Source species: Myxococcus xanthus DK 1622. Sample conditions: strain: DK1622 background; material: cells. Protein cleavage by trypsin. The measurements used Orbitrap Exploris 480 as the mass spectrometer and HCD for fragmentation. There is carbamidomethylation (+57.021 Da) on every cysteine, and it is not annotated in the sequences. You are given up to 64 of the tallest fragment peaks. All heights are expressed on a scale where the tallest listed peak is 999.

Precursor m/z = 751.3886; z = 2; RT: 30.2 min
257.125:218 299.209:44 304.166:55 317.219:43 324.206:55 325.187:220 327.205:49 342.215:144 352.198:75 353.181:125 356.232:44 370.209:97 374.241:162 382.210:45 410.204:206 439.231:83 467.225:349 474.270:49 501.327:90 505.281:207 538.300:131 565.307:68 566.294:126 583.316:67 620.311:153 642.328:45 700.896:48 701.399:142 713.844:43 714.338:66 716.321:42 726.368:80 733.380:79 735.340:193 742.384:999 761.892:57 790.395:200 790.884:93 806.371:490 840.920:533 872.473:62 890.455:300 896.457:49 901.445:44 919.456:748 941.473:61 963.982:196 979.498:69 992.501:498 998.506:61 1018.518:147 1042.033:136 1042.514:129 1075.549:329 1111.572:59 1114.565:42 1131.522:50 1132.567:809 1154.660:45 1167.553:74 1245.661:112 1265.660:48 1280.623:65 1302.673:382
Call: QAGLGGVLADDMGLGK (0.99)
Modifications: none | Chemical formula: C63H108N18O22S | Error: +1.3 ppm | Bond coverage: 12 of 15 | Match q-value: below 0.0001
Assigned peaks:
257.125 218 b3
299.209 44 y3-18
304.166 55 ?
317.219 43 y3
324.206 55 ?
325.187 220 ?
327.205 49 internal LGGV
342.215 144 a4
352.198 75 b4-18
353.181 125 b4-17
356.232 44 y4-18
370.209 97 b4
374.241 162 y4
382.210 45 ?
410.204 206 b5-17
439.231 83 ?
467.225 349 b6-17
474.270 49 ?
501.327 90 ?
505.281 207 y5
538.300 131 ?
565.307 68 b7-18
566.294 126 b7-17
583.316 67 b7
620.311 153 y6
642.328 45 ?
700.896 48 ?
701.399 142 ?
713.844 43 ?
714.338 66 ?
716.321 42 ?
726.368 80 ?
733.380 79 ?
735.340 193 y7
742.384 999 parent-18^2
761.892 57 ?
790.395 200 ?
790.884 93 ?
806.371 490 y8
840.920 533 ?
872.473 62 ?
890.455 300 ?
896.457 49 ?
901.445 44 y9-18
919.456 748 y9
941.473 61 ?
963.982 196 ?
979.498 69 ?
992.501 498 ?
998.506 61 ?
1018.518 147 y10
1042.033 136 ?
1042.514 129 ?
1075.549 329 y11
1111.572 59 ?
1114.565 42 y12-18
1131.522 50 ?
1132.567 809 y12
1154.660 45 ?
1167.553 74 b13-18
1245.661 112 y13
1265.660 48 ?
1280.623 65 b14-18
1302.673 382 y14